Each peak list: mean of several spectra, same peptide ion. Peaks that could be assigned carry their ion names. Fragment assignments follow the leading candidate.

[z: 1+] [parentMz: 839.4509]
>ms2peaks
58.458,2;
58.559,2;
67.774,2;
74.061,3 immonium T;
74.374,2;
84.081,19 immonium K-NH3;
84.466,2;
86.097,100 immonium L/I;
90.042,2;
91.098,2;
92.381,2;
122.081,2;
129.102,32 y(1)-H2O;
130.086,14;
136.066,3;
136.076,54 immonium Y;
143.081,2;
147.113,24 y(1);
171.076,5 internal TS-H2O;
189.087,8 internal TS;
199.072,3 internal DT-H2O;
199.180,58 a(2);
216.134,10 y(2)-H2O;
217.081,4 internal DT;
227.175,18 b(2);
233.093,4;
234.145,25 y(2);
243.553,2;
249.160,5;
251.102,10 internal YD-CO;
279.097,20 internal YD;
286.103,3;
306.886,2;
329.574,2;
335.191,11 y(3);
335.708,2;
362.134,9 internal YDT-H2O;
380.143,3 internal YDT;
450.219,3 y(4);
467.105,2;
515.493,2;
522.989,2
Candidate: LIYDTSK
Certainty: almost certain, 99%
Monoisotopic mass: 838.4436 Da | Matched intensity: 87% | Backbone bonds with an ion: 5 of 6 | Residues whose order the peaks leave open: none

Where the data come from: Acquired with HCD fragmentation.